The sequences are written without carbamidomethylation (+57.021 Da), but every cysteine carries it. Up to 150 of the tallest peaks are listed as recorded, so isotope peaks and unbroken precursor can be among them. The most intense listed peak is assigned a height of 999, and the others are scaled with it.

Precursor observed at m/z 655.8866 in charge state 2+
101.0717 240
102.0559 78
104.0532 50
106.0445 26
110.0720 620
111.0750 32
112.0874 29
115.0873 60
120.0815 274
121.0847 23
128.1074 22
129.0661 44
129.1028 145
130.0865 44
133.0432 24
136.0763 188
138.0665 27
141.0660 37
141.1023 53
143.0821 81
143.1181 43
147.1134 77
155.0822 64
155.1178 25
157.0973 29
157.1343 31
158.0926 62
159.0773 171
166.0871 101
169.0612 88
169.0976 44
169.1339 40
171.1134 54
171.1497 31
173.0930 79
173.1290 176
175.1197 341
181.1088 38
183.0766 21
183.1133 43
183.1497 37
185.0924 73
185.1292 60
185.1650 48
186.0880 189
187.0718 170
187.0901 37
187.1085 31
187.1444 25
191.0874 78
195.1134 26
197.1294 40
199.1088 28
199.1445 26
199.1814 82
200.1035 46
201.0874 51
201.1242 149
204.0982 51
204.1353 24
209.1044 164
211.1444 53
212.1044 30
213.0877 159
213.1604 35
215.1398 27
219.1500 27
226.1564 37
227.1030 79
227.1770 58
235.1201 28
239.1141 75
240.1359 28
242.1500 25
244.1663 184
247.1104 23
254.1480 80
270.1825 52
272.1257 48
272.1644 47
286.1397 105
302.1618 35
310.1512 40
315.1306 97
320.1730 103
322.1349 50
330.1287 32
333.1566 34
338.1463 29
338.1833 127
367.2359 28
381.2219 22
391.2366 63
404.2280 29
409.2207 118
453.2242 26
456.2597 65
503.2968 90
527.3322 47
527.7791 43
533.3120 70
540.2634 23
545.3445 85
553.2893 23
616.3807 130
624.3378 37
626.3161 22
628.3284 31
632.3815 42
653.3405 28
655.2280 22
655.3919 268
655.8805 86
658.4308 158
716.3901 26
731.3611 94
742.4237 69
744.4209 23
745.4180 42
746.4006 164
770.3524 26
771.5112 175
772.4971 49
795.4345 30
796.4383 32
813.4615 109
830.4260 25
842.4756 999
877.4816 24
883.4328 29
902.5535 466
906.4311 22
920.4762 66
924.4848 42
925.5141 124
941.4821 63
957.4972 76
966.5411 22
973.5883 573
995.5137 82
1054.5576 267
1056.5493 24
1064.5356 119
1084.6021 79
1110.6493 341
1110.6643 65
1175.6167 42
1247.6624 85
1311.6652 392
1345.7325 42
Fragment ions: 175.1197 is y1 +R, 545.3445 is y5, 658.4308 is y6 +L, 771.5112 is y7 +L, 902.5535 is y8 +M, 973.5883 is y9 +A, 1110.6493 is y10 +H, 201.1242 is b2 +VT, 338.1833 is b3 +H, 409.2207 is b4 +A, 540.2634 is b5 +M, 653.3405 is b6 +L, 533.3120 is b10++, 158.0926 is y1-NH3, 527.3322 is y5-H2O, 183.1133 is b2-H2O, 320.1730 is b3-H2O, 173.1290 is a2, 310.1512 is int THA, 104.0532 is immonium M, 110.0720 is immonium H, 112.0874 is immonium R-NH3, 111.0750 is immonium H 13C
Best hit: VTHAMLLSVIAR - 99%
PTMs: none; Precursor mass error: +3.5 ppm; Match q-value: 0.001; Protein match: Ski2-like helicase (SRIMR7_04570, A0ABY3YTS5); Protein positions: 432-443; Precursor neutral mass: 1309.759 Da

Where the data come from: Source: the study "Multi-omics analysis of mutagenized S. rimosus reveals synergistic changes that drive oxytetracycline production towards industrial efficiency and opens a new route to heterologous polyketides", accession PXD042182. Sample organism: Streptomyces rimosus subsp. rimosus. Experimental condition: material: cells. enzyme=trypsin. Tandem mass spectra were obtained on Q Exactive HF. Fragment peaks have been charge-reduced to 1+ wherever their charge could be determined.